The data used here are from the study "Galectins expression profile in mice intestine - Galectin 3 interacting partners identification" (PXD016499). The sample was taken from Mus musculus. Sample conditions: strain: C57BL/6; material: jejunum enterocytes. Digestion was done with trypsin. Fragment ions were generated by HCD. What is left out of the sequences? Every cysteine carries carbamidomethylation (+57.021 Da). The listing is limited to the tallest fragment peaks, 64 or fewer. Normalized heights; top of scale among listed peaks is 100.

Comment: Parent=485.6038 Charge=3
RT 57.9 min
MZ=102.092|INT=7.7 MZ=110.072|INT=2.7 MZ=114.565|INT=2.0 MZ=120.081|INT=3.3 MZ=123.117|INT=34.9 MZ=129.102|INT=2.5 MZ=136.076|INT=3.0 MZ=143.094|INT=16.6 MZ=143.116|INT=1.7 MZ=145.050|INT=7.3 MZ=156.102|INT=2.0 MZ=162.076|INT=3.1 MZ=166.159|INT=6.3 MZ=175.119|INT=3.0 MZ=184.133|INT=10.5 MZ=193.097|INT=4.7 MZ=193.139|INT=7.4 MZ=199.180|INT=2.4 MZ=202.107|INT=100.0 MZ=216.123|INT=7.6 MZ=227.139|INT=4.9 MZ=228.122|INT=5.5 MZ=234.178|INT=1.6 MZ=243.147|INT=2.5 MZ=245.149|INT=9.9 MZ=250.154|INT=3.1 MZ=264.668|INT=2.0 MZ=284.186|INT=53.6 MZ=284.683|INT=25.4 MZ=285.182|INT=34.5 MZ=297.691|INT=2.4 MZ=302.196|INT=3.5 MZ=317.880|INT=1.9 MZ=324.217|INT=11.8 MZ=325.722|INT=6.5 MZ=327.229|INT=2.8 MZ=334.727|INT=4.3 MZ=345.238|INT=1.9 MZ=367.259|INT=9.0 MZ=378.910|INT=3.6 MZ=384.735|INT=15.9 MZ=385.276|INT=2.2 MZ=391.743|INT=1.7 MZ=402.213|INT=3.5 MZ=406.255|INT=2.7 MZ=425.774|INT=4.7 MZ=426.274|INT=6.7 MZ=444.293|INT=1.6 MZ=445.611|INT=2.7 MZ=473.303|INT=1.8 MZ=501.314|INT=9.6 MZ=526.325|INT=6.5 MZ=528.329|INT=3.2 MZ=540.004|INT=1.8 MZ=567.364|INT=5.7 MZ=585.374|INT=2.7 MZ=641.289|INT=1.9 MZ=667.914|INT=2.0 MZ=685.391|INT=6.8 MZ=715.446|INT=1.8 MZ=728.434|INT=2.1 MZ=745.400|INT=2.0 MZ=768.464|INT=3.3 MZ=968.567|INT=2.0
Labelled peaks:
110.072	immonium H
175.119	y1
444.293	y4
501.314	y5
641.289	b6
715.446	y7
Proposed peptide: SDSTHLVTLGGVLR
Match confidence: 90%
Modifications: none
Elemental formula: C62H107N19O21
Theoretical neutral mass: 1453.7889 Da
Matched intensity: 4%
Protein: Kelch-like protein 9 (Klhl9, Q6ZPT1)
Protein positions: 295-308
Neutral mass: 1453.790 Da